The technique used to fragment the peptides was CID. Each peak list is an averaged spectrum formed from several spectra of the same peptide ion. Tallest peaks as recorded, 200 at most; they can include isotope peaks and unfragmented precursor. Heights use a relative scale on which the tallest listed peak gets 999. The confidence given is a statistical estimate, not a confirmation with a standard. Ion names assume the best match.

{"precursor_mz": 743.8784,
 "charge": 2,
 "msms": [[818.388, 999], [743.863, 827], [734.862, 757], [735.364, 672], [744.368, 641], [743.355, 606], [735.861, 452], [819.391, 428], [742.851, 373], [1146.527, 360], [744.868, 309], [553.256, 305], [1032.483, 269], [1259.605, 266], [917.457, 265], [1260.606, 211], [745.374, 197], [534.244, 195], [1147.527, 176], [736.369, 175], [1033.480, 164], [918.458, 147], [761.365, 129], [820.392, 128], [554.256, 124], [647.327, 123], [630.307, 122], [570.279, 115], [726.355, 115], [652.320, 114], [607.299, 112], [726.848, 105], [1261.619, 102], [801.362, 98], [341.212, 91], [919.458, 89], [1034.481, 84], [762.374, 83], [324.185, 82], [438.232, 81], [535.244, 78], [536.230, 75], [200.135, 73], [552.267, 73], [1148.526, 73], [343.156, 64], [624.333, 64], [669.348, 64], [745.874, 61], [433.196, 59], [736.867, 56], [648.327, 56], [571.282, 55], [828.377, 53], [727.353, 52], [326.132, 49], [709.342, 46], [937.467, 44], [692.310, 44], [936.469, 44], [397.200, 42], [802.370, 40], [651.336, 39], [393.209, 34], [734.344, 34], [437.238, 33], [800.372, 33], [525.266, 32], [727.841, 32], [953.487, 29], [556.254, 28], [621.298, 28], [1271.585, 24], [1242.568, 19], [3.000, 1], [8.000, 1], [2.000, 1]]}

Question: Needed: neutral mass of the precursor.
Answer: It is 1485.742 Da, since (m/z − 1.00728) × 2 gives that value.

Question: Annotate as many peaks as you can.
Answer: 200.135 = a_2, 324.185 = b_3-NH3, 341.212 = b_3, 343.156 = LND internal, 433.196 = y_3, 438.232 = b_4-NH3, 534.244 = y_4, 535.244 = y_4 isotope, 552.267 = b_5-H2O, 553.256 = b_5-NH3, 554.256 = b_5-NH3 isotope, 570.279 = b_5, 571.282 = b_5 isotope, 621.298 = y_11-H2O²⁺, 630.307 = y_11²⁺, 647.327 = y_5, 648.327 = y_5 isotope, 651.336 = b_6-H2O, 652.320 = b_6-NH3, 669.348 = b_6, 709.342 = b_7-NH3, 734.862 = p-H2O²⁺, 735.364 = p-H2O²⁺ isotope, 735.861 = p-H2O²⁺ 2nd isotope, 736.369 = p-H2O²⁺ 3rd isotope, 743.863 = p²⁺, 744.368 = p²⁺ isotope, 744.868 = p²⁺ 2nd isotope, 745.374 = p²⁺ 3rd isotope, 761.365 = y_6, 762.374 = y_6 isotope, 800.372 = y_7-H2O, 801.362 = y_7-NH3, 802.370 = y_7-NH3 isotope, 818.388 = y_7, 819.391 = y_7 isotope, 820.392 = y_7 2nd isotope, 917.457 = y_8, 918.458 = y_8 isotope, 919.458 = y_8 2nd isotope, 936.469 = b_9-NH3, 937.467 = b_9-NH3 isotope, 953.487 = b_9, 1032.483 = y_9, 1033.480 = y_9 isotope, 1034.481 = y_9 2nd isotope, 1146.527 = y_10, 1147.527 = y_10 isotope, 1148.526 = y_10 2nd isotope, 1242.568 = y_11-NH3, 1259.605 = y_11, 1260.606 = y_11 isotope, 1261.619 = y_11 2nd isotope

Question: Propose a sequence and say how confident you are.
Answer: QVLNDVGNLTEER - 99%

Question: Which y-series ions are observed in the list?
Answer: y3, y4, y5, y6, y7, y8, y9, y10 and y11.